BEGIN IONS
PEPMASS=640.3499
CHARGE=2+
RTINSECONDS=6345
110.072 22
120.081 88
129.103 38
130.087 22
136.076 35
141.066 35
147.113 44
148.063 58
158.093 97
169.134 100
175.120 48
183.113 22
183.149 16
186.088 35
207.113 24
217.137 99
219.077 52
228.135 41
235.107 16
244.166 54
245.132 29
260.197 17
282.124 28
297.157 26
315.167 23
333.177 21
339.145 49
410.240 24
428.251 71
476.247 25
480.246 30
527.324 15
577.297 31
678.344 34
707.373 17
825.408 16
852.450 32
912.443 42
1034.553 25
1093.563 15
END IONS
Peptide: INSLTFTQDLK [99%]
Modified residues: none; Elemental formula: C57H94N14O19; Error: +2.6 ppm; Explained intensity: 30%; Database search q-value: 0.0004; Protein: Brix domain-containing protein F44G4.1 (F44G4.1, P54073); Taxon: Caenorhabditis elegans; Order taken from the database: I1-N2, T5-D9
Labelled peaks:
147.113	y1
260.197	y2
852.450	y7
228.135	b2
315.167	b3
428.251	b4
129.103	y1-H2O
130.087	y1-NH3
1034.553	y9-H2O
297.157	b3-H2O
410.240	b4-H2O
120.081	imm F

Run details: Species listed for the study: Caenorhabditis elegans and Homo sapiens. The study examines how metazoan cells clear proteins made by stop codon readthrough into the 3′UTR, involving the BAG6 chaperone complex and the ribosome collision sensor GCN1. Proteomics covers affinity pull-downs (GFP-Trap interactome and mRNA pull-down of a YFP reporter) from C. elegans and samples from human HEK293 cells. Protease: trypsin. Setup: Q Exactive HF, HCD.